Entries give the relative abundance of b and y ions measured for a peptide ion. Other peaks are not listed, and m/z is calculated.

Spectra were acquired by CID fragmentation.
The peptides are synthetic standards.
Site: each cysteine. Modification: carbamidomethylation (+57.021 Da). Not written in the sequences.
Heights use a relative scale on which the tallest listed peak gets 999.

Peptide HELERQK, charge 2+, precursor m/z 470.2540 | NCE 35
147.11 117 y1
255.12 39 b4^2
267.11 606 b2
275.17 43 y2
280.66 40 y4^2
333.17 72 b5^2
337.20 199 y5^2
380.19 223 b3
397.20 264 b6^2
401.72 313 y6^2
431.27 349 y3
509.24 198 b4
560.32 214 y4
665.34 105 b5
673.40 999 y5
793.40 198 b6
802.44 511 y6

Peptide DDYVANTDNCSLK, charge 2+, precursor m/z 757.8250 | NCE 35
231.06 9 b2
260.20 23 y2
347.23 33 y3
394.12 411 b3
419.19 12 y7^2
476.21 14 y8^2
493.19 429 b4
507.26 79 y4
511.73 12 y9^2
561.27 61 y10^2
564.23 256 b5
621.30 101 y5
642.80 312 y11^2
678.27 89 b6
700.31 364 y12^2
736.33 293 y6
779.32 89 b7
837.38 264 y7
894.35 47 b8
951.42 646 y8
1008.39 13 b9
1022.46 999 y9
1121.53 189 y10
1168.42 35 b10
1255.45 34 b11
1284.59 7 y11
1368.54 140 b12

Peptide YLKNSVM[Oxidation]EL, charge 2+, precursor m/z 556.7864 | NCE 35
260.15 66 b4^2
261.14 69 y2
277.15 376 b2
353.20 20 b6^2
405.25 48 b3
408.18 409 y3
418.71 78 y7^2
475.25 47 y8^2
491.24 999 b8^2
507.25 98 y4
519.29 54 b4
594.28 30 y5
606.32 68 b5
705.39 374 b6
708.32 90 y6
836.42 943 y7
852.43 498 b7
949.50 42 y8
981.47 106 b8

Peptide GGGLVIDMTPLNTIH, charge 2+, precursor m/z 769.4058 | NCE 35
269.16 7 y2
285.16 91 b4
370.21 42 y3
384.22 266 b5
398.22 20 y7^2
484.25 47 y4
497.31 219 b6
521.26 9 y9^2
577.80 4 y10^2
597.34 17 y5
612.34 118 b7
627.33 29 y11^2
683.87 11 y12^2
694.39 999 y6
712.38 13 y13^2
740.90 44 y14^2
743.38 245 b8
795.44 482 y7
844.42 456 b9
926.48 263 y8
941.48 8 b10
1041.50 809 y9
1054.56 38 b11
1154.59 689 y10
1168.60 49 b12
1253.66 138 y11
1269.65 14 b13
1366.74 3 y12
1382.73 40 b14

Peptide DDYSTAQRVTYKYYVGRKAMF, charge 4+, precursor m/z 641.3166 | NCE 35
218.12 3 y5^3
231.06 275 b2
237.13 12 y6^3
270.15 22 y7^3
297.13 73 y2
324.51 13 y8^3
355.19 26 y6^2
368.16 25 y3
394.12 262 b3
404.73 14 y7^2
421.56 30 y10^3
469.20 98 b8^2
481.16 192 b4
486.26 87 y8^2
496.26 84 y4
518.74 65 b9^2
531.25 97 b13^3
542.62 117 y13^3
567.79 442 y9^2
569.26 157 b10^2
582.20 206 b5
594.66 454 y14^3
618.63 125 b15^3
631.84 163 y10^2
652.36 97 y5
653.24 111 b6
689.67 130 b17^3
709.38 458 y6
713.37 487 y11^2
714.84 473 b12^2
732.37 122 b18^3
756.05 254 b19^3
763.89 875 y12^2
781.30 179 b7
796.37 105 b13^2
799.73 999 b20^3
808.45 303 y7
813.43 340 y13^2
816.41 580 y20^3
877.90 44 b14^2
891.48 65 y14^2
927.44 54 b15^2
937.40 139 b8
955.51 41 y15^2
971.51 200 y8
1036.47 61 b9
1041.55 22 y17^2
1085.07 14 y18^2
1134.58 155 y9
1137.52 48 b10
1166.60 4 y19^2
1262.67 9 y10
1300.58 26 b11
1425.73 3 y11
1428.68 5 b12
1591.74 1 b13

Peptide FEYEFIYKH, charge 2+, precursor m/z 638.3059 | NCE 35
277.12 563 b2
284.17 79 y2
354.20 29 y5^2
418.72 12 y6^2
440.18 286 b3
447.24 307 y3
500.25 867 y7^2
560.32 276 y4
564.77 190 y8^2
569.22 179 b4
707.39 679 y5
716.29 224 b5
829.38 293 b6
836.43 410 y6
992.44 252 b7
999.49 999 y7
1120.54 110 b8
1128.54 47 y8

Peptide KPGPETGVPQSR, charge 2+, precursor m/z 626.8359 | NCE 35
226.15 215 b2
262.15 22 y2
283.18 20 b3
305.66 3 b6^2
322.18 1 y6^2
334.17 2 b7^2
380.23 6 b4
390.21 13 y3
432.23 14 b9^2
437.22 3 y8^2
485.75 210 y9^2
487.26 527 y4
496.26 25 b10^2
509.27 72 b5
514.26 84 y10^2
539.78 43 b11^2
562.79 999 y11^2
586.33 98 y5
610.32 105 b6
643.35 260 y6
667.34 15 b7
744.40 336 y7
766.41 252 b8
863.46 13 b9
873.44 49 y8
970.50 354 y9
991.52 34 b10
1027.52 750 y10
1078.55 46 b11
1124.57 205 y11

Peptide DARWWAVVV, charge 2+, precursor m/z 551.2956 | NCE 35
187.07 1 b2
217.15 105 y2
265.13 1 b4^2
316.22 9 y3
343.17 5 b3
358.17 1 b5^2
387.26 12 y4
393.69 3 b6^2
443.22 144 b7^2
458.26 1 y7^2
492.76 999 b8^2
529.25 18 b4
573.34 2 y5
715.33 24 b5
759.42 3 y6
786.37 33 b6
885.44 302 b7
915.52 2 y7
984.51 35 b8
986.56 1 y8

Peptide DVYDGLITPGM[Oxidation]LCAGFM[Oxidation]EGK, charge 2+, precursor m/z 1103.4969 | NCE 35
333.18 4 y3
378.17 3 b3
480.21 22 y4
493.19 10 b4
550.21 10 b5
588.25 7 y10^2
616.76 7 y11^2
627.28 14 y5
663.30 138 b6
665.29 25 y12^2
684.30 30 y6
715.81 19 y13^2
755.34 35 y7
772.35 7 y14^2
776.38 189 b7
828.89 14 y15^2
857.40 43 y16^2
877.43 260 b8
915.37 97 y8
974.48 3 b9
996.45 51 y18^2
1028.45 49 y9
1031.50 10 b10
1045.98 6 y19^2
1175.49 12 y10
1178.54 19 b11
1232.51 41 y11
1291.62 27 b12
1329.56 999 y12
1430.61 812 y13
1451.65 23 b13
1522.69 29 b14
1543.70 179 y14
1579.71 5 b15
1656.78 8 y15
1713.80 9 y16
1726.78 14 b16
1828.83 2 y17
1873.82 9 b17
1991.89 1 y18